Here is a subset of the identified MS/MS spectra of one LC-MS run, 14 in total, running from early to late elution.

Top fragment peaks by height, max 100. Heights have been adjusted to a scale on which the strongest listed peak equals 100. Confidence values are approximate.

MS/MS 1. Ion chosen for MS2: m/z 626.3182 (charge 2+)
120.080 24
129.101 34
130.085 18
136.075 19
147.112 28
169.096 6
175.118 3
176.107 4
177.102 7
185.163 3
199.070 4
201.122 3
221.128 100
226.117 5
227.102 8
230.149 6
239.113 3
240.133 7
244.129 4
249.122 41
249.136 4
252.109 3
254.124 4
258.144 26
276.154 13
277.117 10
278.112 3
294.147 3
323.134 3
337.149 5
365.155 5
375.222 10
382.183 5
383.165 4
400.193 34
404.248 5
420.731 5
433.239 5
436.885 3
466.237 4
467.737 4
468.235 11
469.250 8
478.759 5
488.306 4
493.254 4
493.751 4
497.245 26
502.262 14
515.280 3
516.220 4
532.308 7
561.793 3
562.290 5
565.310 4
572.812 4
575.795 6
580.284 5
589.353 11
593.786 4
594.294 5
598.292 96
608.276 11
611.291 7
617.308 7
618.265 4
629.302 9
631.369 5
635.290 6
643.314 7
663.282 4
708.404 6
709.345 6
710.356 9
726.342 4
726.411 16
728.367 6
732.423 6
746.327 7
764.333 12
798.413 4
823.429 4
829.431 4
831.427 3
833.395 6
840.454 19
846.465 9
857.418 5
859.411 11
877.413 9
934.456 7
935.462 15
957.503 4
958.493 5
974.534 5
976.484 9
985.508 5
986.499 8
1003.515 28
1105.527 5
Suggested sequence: TFYNHTIVEK (very high)
Precursor mass error: -6.1 ppm; Bond coverage: 9 of 9; Species: Flavobacterium johnsoniae
Peak assignments: 120.080: immonium F, 129.101: y1-H2O, 130.085: y1-NH3, 136.075: immonium Y, 147.112: y1, 221.128: a2, 239.113: internal-HT, 249.122: b2, 252.109: internal-NH, 258.144: y2-H2O, 276.154: y2, 278.112: internal-YN, 375.222: y3, 420.731: y7^2, 466.237: internal-NHTI, 488.306: y4, 493.254: y8-H2O^2, 493.751: y8-NH3^2, 502.262: y8^2, 516.220: internal-YNHT, 575.795: y9^2, 589.353: y5, 617.308: parent-H2O^2, 635.290: a5, 663.282: b5, 708.404: y6-H2O, 726.411: y6, 746.327: b6-H2O, 764.333: b6, 823.429: y7-NH3, 840.454: y7, 859.411: b7-H2O, 877.413: b7, 976.484: b8, 985.508: y8-H2O, 1003.515: y8, 1105.527: b9
Probably co-isolated: FEQNTVQGSIK/2 at m/z 625.82, with 277.117: b2, 404.248: y4, 532.308: y5, 732.423: y7, 846.465: y8

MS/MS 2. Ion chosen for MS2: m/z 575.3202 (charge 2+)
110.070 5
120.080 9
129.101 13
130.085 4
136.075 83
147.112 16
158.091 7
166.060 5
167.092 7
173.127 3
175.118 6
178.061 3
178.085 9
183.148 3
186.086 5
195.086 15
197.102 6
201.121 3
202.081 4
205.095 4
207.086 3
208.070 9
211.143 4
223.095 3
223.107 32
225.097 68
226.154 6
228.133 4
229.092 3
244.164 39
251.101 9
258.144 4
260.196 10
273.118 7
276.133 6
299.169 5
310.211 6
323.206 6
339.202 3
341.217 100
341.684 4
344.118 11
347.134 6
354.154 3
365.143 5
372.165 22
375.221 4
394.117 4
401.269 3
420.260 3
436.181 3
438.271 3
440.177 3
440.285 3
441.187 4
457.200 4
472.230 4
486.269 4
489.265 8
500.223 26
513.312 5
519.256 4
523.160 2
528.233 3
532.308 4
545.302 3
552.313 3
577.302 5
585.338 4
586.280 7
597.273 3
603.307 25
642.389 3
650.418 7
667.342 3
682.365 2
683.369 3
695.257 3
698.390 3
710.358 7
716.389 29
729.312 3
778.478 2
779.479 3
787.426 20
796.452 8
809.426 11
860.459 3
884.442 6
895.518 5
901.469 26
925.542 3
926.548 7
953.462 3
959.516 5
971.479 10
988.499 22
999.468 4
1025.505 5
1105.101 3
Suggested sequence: SHFQPIVPPK (very high)
Precursor mass error: -7.3 ppm; Bond coverage: 8 of 9; Species: Flavobacterium johnsoniae
Peak assignments: 110.070: immonium H, 120.080: immonium F, 129.101: y1-H2O, 130.085: y1-NH3, 147.112: y1, 197.102: a2, 207.086: b2-H2O, 225.097: b2, 226.154: y2-H2O, 244.164: y2, 310.211: internal-PIV, 323.206: y3-H2O, 339.202: internal-QPI, 341.217: y3, 354.154: b3-H2O, 372.165: b3, 438.271: internal-QPIV, 440.285: y4, 472.230: a4, 486.269: internal-FQPI, 500.223: b4, 597.273: b5, 650.418: y6, 682.365: a6, 710.358: b6, 778.478: y7, 809.426: b7, 925.542: y8

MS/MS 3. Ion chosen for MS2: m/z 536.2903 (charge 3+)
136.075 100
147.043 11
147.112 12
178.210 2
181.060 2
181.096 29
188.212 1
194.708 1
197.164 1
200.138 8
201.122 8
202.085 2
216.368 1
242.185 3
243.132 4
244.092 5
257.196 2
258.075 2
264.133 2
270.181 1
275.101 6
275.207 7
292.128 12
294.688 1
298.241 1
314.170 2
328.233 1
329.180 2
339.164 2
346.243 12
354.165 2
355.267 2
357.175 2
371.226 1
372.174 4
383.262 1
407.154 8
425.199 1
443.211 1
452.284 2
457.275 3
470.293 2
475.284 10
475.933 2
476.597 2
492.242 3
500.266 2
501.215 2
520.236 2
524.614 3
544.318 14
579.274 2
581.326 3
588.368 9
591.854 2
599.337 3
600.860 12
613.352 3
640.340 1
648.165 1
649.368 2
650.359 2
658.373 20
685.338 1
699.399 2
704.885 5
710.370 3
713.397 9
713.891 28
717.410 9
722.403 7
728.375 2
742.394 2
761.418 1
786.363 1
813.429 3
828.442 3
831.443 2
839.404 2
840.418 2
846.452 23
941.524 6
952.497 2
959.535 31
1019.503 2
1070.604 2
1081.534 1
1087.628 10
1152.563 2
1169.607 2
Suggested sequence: YQDIKLEELEAKK (very high)
Precursor mass error: -7.7 ppm; Bond coverage: 12 of 12; Species: Flavobacterium johnsoniae
Peak assignments: 136.075: immonium Y, 147.112: y1, 200.138: internal-AK, 242.185: internal-IK, 243.132: internal-LE, 244.092: internal-QD, 257.196: y2-H2O, 264.133: a2, 275.101: b2-NH3, 275.207: y2, 292.128: b2, 294.688: y5^2, 314.170: internal-LEA, 328.233: y3-H2O, 329.180: internal-EAK, 346.243: y3, 354.165: internal-LEE-H2O, 355.267: internal-IKL, 357.175: internal-QDI, 371.226: internal-KLE, 372.174: internal-LEE, 407.154: b3, 443.211: internal-ELEA, 457.275: y4-H2O, 470.293: internal-DIKL, 475.284: y4, 492.242: a4, 500.266: internal-KLEE, 501.215: internal-EELE, 520.236: b4, 544.318: y9^2, 588.368: y5, 591.854: y10-H2O^2, 600.860: y10^2, 649.368: y11-H2O^2, 658.373: y11^2, 699.399: y6-H2O, 713.397: y12-H2O^2, 713.891: y12-NH3^2, 717.410: y6, 722.403: y12^2, 761.418: b6, 828.442: y7-H2O, 846.452: y7, 941.524: y8-H2O, 959.535: y8, 1019.503: b8, 1070.604: y9-NH3, 1087.628: y9

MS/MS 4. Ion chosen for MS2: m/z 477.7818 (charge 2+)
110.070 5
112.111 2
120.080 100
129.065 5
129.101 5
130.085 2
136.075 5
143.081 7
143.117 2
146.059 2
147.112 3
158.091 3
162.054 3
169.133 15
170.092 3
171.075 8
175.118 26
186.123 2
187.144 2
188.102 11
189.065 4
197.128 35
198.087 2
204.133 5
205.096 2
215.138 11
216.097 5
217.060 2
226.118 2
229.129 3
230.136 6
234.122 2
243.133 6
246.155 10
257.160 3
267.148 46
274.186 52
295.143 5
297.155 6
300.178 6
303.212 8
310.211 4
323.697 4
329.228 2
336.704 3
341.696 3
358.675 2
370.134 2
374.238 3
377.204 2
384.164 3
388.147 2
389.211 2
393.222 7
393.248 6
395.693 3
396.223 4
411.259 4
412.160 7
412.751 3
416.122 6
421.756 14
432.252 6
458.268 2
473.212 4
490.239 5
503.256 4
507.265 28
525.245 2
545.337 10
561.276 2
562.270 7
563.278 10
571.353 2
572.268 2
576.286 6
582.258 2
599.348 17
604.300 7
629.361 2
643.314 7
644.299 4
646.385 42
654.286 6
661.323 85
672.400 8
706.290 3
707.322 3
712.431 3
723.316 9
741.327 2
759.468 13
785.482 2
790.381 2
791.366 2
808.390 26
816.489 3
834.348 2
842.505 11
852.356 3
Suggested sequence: EIIPQAVGK (high)
Precursor mass error: -5.8 ppm; Bond coverage: 5 of 8; Species: Flavobacterium johnsoniae
Peak assignments: 129.101: y1-H2O, 130.085: y1-NH3, 147.112: y1, 186.123: y2-H2O, 204.133: y2, 215.138: a2, 243.133: b2, 300.178: y6^2, 374.238: y4, 599.348: y6, 712.431: y7
Probably co-isolated: FFGTNDVR/2 at m/z 478.23, with 175.118: y1, 274.186: y2, 295.143: b2, 389.211: y3, 503.256: y4, 604.300: y5, 661.323: y6, 808.390: y7

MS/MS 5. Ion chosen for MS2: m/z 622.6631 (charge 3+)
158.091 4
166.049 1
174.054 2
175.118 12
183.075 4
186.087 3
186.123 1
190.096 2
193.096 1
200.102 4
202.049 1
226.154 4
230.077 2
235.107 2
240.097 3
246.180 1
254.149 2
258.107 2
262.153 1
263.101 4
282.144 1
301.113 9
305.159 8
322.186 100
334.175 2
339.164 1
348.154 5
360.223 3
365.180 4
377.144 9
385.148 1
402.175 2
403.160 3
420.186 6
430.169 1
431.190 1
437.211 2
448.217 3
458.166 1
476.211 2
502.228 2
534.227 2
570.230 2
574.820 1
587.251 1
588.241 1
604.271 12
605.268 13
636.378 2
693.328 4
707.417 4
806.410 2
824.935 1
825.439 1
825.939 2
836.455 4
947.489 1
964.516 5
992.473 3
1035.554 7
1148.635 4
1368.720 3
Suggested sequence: AQQGIGYLAQEASVFRK (high)
Precursor mass error: -6.5 ppm; Bond coverage: 8 of 16; Species: Flavobacterium johnsoniae
Peak assignments: 183.075: b2-NH3, 200.102: b2, 574.820: y10^2, 636.378: y5, 707.417: y6, 824.935: y15-H2O^2, 825.439: y15-NH3^2, 825.939: y15-NH3^2+i, 836.455: y7, 947.489: y8-NH3, 964.516: y8, 1035.554: y9, 1148.635: y10, 1368.720: y12

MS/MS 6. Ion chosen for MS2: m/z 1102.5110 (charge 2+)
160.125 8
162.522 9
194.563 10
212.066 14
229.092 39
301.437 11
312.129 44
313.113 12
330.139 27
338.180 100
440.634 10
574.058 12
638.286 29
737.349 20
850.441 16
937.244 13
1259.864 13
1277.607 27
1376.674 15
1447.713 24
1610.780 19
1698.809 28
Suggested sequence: NNTISYAVNM(ox)TEIVGAGDYR (high)
Precursor mass error: -6.4 ppm; Bond coverage: 6 of 19; Species: Flavobacterium johnsoniae
Peak assignments: 212.066: b2-NH3, 229.092: b2, 312.129: b3-H2O, 313.113: b3-NH3, 330.139: b3, 338.180: y2, 638.286: y6, 737.349: y7, 850.441: y8, 1277.607: y12-CH4SO, 1376.674: y13-CH4SO, 1447.713: y14-CH4SO, 1610.780: y15-CH4SO

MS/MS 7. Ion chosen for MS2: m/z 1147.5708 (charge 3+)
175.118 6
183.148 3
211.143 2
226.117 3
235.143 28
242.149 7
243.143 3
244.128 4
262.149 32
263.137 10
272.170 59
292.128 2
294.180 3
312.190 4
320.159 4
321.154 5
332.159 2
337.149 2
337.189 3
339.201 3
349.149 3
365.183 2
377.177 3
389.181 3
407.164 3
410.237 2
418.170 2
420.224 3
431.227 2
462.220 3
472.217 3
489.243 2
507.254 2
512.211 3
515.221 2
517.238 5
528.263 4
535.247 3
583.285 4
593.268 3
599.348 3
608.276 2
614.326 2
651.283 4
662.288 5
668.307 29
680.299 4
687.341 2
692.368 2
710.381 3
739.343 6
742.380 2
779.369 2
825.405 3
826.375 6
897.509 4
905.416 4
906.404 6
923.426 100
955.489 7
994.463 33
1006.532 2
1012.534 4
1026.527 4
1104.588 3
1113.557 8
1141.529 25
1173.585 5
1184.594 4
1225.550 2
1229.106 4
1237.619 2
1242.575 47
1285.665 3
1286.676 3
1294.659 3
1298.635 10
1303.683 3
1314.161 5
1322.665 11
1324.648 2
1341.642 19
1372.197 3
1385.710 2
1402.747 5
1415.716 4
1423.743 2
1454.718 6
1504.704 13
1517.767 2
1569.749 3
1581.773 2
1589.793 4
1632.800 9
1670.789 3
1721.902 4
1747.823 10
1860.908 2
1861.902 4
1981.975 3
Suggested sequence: YVGSGFSVGLQGSVNKIDKYVTFAPSAPGHDSR (very high)
Precursor mass error: -7.4 ppm; Bond coverage: 23 of 32; Species: Flavobacterium johnsoniae
Peak assignments: 175.118: y1, 226.117: internal-APG, 235.143: a2, 243.143: internal-NK, 244.128: internal-DK, 262.149: y2, 263.137: b2, 292.128: internal-SGF, 320.159: b3, 349.149: internal-GSGF, 377.177: y3, 389.181: b4-H2O, 407.164: internal-PGHD, 462.220: y9^2, 593.268: b6-H2O, 651.283: y6-NH3, 668.307: y6, 680.299: b7-H2O, 739.343: y7, 779.369: b8-H2O, 826.375: y8, 905.416: y9-H2O, 906.404: y9-NH3, 923.426: y9, 994.463: y10, 1141.529: y11, 1173.585: y22^2, 1225.550: y12-NH3, 1229.106: y23-NH3^2, 1237.619: y23^2, 1242.575: y12, 1314.161: y25-NH3^2, 1322.665: y25^2, 1341.642: y13, 1372.197: y26^2, 1415.716: y27^2, 1504.704: y14, 1517.767: y29^2, 1581.773: b31-NH3^2, 1589.793: y31^2, 1632.800: y15, 1747.823: y16, 1860.908: y17, 1861.902: y17+i
Probably co-isolated: AGIAPLTTDGVNASAGGVQINDPR/2 at m/z 1147.58, with 242.149: b3, 272.170: y2, 410.237: b5, 742.380: y6, 955.489: y9, 1026.527: y10, 1113.557: y11, 1184.594: y12, 1298.635: y13, 1454.718: y15, 1569.749: y16, 1670.789: y17, 1981.975: y20

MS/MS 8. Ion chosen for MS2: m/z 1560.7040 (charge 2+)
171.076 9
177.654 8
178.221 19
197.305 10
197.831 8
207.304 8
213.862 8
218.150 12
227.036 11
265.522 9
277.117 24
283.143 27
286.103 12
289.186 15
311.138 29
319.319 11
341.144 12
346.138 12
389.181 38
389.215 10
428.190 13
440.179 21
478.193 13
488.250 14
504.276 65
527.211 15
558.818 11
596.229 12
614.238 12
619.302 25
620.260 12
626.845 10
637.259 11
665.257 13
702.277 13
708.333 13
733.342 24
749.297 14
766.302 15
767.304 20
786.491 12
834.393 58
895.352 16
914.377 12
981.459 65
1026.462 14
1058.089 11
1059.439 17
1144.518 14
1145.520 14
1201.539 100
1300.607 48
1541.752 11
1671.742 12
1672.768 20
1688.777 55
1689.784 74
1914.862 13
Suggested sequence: YFESSSTQFINGAPYQVGYFTNDSQAAK (very high)
Precursor mass error: -6.9 ppm; Bond coverage: 15 of 27; Species: Flavobacterium johnsoniae
Peak assignments: 218.150: y2, 277.117: internal-FE, 283.143: a2, 289.186: y3, 311.138: b2, 389.181: internal-PYQ, 389.215: internal-QFI, 440.179: b3, 478.193: internal-FTND, 488.250: internal-PYQV, 504.276: y5, 527.211: b4, 596.229: b5-H2O, 614.238: b5, 619.302: y6, 708.333: internal-PYQVGY, 733.342: y7, 834.393: y8, 981.459: y9, 1059.439: b9-H2O, 1144.518: y10, 1145.520: y10+i, 1201.539: y11, 1300.607: y12, 1671.742: y15-NH3, 1688.777: y15, 1689.784: y15+i

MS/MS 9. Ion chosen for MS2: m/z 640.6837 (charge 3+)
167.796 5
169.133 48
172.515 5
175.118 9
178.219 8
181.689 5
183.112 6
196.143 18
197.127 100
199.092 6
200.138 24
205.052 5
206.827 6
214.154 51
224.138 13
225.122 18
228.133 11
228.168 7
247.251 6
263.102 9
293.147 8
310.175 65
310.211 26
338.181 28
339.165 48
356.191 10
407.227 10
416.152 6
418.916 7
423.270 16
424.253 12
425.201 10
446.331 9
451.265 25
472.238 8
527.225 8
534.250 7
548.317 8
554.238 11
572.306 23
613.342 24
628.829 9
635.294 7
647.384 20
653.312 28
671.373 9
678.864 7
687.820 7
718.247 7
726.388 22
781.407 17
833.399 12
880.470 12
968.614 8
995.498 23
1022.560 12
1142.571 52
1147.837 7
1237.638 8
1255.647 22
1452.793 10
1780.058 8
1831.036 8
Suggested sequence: QINIPVIFDVKVEDYK (very high)
Precursor mass error: -5.8 ppm; Bond coverage: 11 of 15; Species: Flavobacterium johnsoniae
Peak assignments: 169.133: internal-PV-CO, 197.127: internal-PV, 200.138: internal-IN-CO, 214.154: a2, 224.138: b2-H2O, 225.122: b2-NH3, 228.133: internal-IN, 228.168: internal-VK, 263.102: internal-FD, 293.147: y2-NH3, 310.175: y2, 310.211: internal-IPV, 338.181: b3-H2O, 339.165: b3-NH3, 356.191: b3, 424.253: internal-NIPV, 425.201: y3, 451.265: b4-H2O, 472.238: internal-KVED, 548.317: b5-H2O, 554.238: y4, 572.306: internal-PVIFD, 635.294: y5-H2O, 647.384: b6-H2O, 653.312: y5, 671.373: internal-PVIFDV, 726.388: y12^2, 781.407: y6, 880.470: y7, 995.498: y8, 1022.560: b9-H2O, 1142.571: y9, 1237.638: y10-H2O, 1255.647: y10

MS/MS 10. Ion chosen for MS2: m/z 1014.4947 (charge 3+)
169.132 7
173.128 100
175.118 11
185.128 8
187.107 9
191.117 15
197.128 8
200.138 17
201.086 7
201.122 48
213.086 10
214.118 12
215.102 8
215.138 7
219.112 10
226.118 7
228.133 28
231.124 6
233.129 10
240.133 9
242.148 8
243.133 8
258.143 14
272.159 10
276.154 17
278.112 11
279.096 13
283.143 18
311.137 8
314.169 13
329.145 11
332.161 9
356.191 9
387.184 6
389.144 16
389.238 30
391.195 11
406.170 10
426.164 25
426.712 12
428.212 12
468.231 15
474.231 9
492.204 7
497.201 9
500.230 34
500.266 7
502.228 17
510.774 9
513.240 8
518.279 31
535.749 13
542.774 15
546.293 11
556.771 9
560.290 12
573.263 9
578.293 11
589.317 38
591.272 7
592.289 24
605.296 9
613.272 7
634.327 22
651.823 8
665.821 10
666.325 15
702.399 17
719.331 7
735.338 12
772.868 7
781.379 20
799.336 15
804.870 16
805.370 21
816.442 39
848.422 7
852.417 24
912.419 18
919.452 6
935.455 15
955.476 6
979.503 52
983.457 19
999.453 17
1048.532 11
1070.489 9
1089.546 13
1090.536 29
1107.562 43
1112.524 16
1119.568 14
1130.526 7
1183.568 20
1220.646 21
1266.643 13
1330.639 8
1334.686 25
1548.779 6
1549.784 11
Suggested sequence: SLADKHEAM(ox)IAFYDVNIQYNLAELEK (very high)
Precursor mass error: -7.5 ppm; Bond coverage: 22 of 25; Species: Flavobacterium johnsoniae
Peak assignments: 173.128: a2, 185.128: internal-LA, 187.107: internal-DV-CO, 191.117: internal-AF-CO, 200.138: internal-NI-CO, 201.086: internal-EA, 201.122: b2, 214.118: internal-VN, 215.102: internal-DV, 215.138: internal-EL-CO, 219.112: internal-AF, 228.133: internal-NI, 242.148: internal-IQ, 243.133: internal-EL, 258.143: b5^2, 272.159: b3, 276.154: y2, 278.112: internal-YN, 279.096: internal-YD, 283.143: internal-FY-CO, 311.137: internal-FY, 314.169: internal-LAE, 329.145: internal-DVN, 332.161: internal-AM(ox)I, 356.191: internal-NIQ, 387.184: b4, 389.238: y3, 391.195: b7^2, 406.170: internal-QYN, 426.164: internal-FYD, 426.712: b8^2, 428.212: internal-NLAE, 492.204: internal-YDVN, 497.201: internal-AFYD, 500.230: b9^2, 500.266: y4-H2O, 518.279: y4, 556.771: b10^2, 589.317: y5, 592.289: b11^2, 634.327: b6-H2O, 665.821: b12^2, 666.325: b12^2+i, 702.399: y6, 781.379: b7, 804.870: b14^2, 805.370: b14^2+i, 816.442: y7, 852.417: b8, 935.455: b9-CH4SO, 979.503: y8, 999.453: b9, 1048.532: b10-CH4SO, 1089.546: y9-H2O, 1090.536: y9-NH3, 1107.562: y9, 1119.568: b11-CH4SO, 1183.568: b11, 1220.646: y10, 1266.643: b12-CH4SO, 1330.639: b12, 1334.686: y11, 1548.779: y13, 1549.784: y13+i

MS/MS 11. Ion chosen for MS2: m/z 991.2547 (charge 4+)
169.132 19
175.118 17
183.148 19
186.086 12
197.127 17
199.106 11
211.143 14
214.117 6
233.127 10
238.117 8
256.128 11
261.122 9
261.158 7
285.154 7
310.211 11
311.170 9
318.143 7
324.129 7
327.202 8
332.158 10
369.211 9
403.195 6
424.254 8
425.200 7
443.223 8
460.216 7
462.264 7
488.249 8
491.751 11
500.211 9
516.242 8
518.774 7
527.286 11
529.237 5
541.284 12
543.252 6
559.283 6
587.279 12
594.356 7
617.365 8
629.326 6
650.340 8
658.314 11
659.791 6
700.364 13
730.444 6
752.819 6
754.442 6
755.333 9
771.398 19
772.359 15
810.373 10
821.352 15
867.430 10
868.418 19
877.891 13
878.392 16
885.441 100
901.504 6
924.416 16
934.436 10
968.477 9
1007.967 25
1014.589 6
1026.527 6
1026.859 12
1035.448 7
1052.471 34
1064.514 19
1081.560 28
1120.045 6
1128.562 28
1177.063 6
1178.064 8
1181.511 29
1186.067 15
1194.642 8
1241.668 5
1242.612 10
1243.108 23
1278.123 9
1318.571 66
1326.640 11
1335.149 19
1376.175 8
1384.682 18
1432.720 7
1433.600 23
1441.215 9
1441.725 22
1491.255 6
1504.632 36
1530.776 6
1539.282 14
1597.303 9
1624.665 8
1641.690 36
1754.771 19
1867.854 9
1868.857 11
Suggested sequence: LPTGPYAANPVIVNALDKLFILHADHEQNC(cam)STSTVR (high)
Precursor mass error: -6.5 ppm; Bond coverage: 28 of 35; Species: Flavobacterium johnsoniae
Peak assignments: 169.132: internal-PV-CO, 175.118: y1, 183.148: a2, 186.086: internal-AN, 197.127: internal-PV, 199.106: internal-PT, 211.143: b2, 214.117: internal-VN, 233.127: internal-PY-CO, 238.117: internal-PTG-H2O, 256.128: internal-PTG, 261.122: internal-PY, 261.158: internal-LF, 285.154: internal-VNA, 310.211: internal-PVI, 311.170: internal-NPV, 318.143: internal-GPY, 324.129: internal-HAD, 327.202: internal-IVN, 332.158: internal-PYA, 369.211: b4, 403.195: internal-PYAA, 424.254: internal-NPVI, 462.264: y4, 516.242: internal-PTGPY, 587.279: internal-PTGPYA, 594.356: internal-PVIVNA, 629.326: b6, 650.340: y6, 659.791: y11^2, 700.364: b7, 752.819: y13^2, 771.398: b8, 810.373: y7, 821.352: y14^2, 867.430: b9-H2O, 868.418: b9-NH3, 877.891: y15^2, 878.392: y15^2+i, 885.441: b9, 924.416: y8, 934.436: y16^2, 1007.967: y17^2, 1026.527: y27^3, 1026.859: y27^3+i, 1035.448: y9-NH3, 1052.471: y9, 1064.514: y18^2, 1081.560: b11, 1120.045: y19-NH3^2, 1128.562: y19^2, 1177.063: y20-H2O^2, 1181.511: y10, 1186.067: y20^2, 1194.642: b12, 1242.612: y21^2, 1243.108: y21^2+i, 1278.123: y22^2, 1318.571: y11, 1326.640: y23-NH3^2, 1335.149: y23^2, 1376.175: y24-NH3^2, 1384.682: y24^2, 1432.720: y25-NH3^2, 1433.600: y12, 1441.215: y25^2, 1441.725: y25^2+i, 1504.632: y13, 1530.776: y27-NH3^2, 1539.282: y27^2, 1624.665: y14-NH3, 1641.690: y14, 1754.771: y15, 1867.854: y16, 1868.857: y16+i

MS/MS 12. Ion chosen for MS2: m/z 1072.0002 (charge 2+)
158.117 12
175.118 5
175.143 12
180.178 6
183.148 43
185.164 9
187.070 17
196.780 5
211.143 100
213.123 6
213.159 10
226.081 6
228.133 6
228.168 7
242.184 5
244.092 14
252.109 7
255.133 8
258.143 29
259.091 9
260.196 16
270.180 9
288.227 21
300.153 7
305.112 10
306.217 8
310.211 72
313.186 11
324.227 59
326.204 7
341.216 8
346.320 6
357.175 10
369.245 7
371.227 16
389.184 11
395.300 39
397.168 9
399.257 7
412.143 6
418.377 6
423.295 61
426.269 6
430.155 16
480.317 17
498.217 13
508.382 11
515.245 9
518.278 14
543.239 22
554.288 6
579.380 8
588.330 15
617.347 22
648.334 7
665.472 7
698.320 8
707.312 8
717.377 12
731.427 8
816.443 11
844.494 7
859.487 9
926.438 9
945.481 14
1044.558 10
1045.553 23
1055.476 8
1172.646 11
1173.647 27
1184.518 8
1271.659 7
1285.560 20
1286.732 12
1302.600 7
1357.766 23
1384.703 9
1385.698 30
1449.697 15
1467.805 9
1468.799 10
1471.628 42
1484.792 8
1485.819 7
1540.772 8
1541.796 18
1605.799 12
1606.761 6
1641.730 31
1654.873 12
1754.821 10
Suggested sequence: SGIMLGLGETEEEVYQTMR (high)
Precursor mass error: -5.3 ppm; Bond coverage: 10 of 18; Species: Flavobacterium johnsoniae
Peak assignments: 175.118: y1, 258.143: b3, 389.184: b4, 698.320: y5, 926.438: y7, 1055.476: y8, 1184.518: y9, 1285.560: y10, 1471.628: y12, 1641.730: y14, 1754.821: y15
Probably co-isolated: LPLVLGVGGNNTM(ox)QIVEELK/2 at m/z 1070.58, with 211.143: b2, 260.196: y2, 324.227: b3, 423.295: b4, 518.278: y4, 617.347: y5

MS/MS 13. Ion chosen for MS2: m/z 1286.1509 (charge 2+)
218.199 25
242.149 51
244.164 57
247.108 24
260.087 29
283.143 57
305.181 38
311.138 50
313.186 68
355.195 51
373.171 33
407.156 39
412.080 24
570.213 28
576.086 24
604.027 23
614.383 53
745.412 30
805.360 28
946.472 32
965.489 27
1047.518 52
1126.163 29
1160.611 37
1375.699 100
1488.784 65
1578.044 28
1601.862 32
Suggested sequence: YFSGDISSILISQLTNSTASLEPK (high)
Precursor mass error: -9.5 ppm; Bond coverage: 10 of 23; Species: Flavobacterium johnsoniae
Peak assignments: 242.149: internal-QL, 244.164: y2, 260.087: internal-SGD, 283.143: a2, 311.138: b2, 355.195: y3-H2O, 373.171: internal-SGDI, 407.156: internal-FSGD, 570.213: b5, 745.412: y7, 946.472: y9, 1047.518: y10, 1160.611: y11, 1375.699: y13, 1488.784: y14, 1601.862: y15

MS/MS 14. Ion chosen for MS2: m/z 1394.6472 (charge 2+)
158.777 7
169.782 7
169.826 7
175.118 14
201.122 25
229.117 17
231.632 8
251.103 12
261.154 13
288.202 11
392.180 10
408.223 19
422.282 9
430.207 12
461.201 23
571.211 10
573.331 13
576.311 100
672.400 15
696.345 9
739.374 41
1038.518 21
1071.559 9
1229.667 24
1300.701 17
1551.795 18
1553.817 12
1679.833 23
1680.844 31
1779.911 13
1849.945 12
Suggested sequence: DIYSVSFYENFSQAVAEVYPAFNK (high)
Precursor mass error: -9.7 ppm; Bond coverage: 7 of 23; Species: Flavobacterium johnsoniae
Peak assignments: 201.122: a2, 229.117: b2, 251.103: internal-YS, 261.154: y2, 392.180: b3, 408.223: y3, 430.207: internal-PAFN, 461.201: b4-H2O, 576.311: y5, 739.374: y6, 1038.518: y9

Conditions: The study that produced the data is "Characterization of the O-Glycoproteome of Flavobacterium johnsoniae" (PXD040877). The sample was obtained from Flavobacterium johnsoniae UW101. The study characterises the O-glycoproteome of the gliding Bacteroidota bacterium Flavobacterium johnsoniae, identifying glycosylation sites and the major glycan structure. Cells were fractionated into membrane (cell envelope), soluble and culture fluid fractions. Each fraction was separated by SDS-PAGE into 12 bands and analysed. Experimental condition: strain: UW101; material: soluble fraction; extract: SDS-PAGE gel bands, trypsin digest. Protein cleavage by trypsin. Measurements were performed with Orbitrap Fusion Lumos as the instrument.